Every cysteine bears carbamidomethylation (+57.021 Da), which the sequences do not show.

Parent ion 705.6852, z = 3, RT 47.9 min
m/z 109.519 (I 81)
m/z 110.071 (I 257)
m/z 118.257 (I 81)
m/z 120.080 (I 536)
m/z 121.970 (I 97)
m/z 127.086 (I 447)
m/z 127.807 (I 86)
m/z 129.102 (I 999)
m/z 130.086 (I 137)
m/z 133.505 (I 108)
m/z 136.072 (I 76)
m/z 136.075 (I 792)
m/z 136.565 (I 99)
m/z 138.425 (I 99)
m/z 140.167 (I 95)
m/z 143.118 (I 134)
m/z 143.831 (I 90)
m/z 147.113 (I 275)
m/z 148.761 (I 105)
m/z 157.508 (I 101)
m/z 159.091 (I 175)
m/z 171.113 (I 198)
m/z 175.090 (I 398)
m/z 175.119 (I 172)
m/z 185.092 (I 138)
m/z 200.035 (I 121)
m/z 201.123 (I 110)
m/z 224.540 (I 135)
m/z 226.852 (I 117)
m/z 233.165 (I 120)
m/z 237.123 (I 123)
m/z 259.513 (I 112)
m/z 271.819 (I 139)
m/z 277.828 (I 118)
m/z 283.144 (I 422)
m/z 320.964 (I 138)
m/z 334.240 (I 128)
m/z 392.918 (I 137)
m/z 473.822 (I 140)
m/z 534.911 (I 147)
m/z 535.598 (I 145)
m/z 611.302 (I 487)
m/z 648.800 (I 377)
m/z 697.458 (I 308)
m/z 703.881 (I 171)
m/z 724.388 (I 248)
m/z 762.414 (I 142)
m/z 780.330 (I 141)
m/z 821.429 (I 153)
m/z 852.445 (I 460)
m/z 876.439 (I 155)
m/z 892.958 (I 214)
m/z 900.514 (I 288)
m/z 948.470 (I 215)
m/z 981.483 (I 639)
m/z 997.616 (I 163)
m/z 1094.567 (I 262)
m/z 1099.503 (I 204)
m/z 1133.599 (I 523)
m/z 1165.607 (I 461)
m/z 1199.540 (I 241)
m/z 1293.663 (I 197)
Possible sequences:
#1 AMQNTYLQALEQLANNHR	99%
Modifications: none; Elemental formula: C89H143N29O29S; Mass error: +0.5 ppm; Share of listed intensity explained: 35%
Assignments: 175.119 y1; 611.302 y5; 724.388 y6; 852.445 y7; 981.483 y8; 1094.567 y9; 1165.607 y10; 1293.663 y11; 703.881 y12^2+; 892.958 y15^2+; 948.470 y16-17^2+; 175.090 a2; 110.071 immonium H; 136.075 immonium Y

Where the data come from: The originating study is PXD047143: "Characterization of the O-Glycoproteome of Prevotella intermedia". Species sampled: Prevotella intermedia ATCC 25611 = DSM 20706. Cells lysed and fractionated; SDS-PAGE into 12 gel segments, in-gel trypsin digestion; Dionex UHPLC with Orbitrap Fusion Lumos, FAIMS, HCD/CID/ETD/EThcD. Experimental condition: strain: ATCC 25611. Enzymatic digestion was performed using trypsin. Acquisition was done on Orbitrap Fusion Lumos.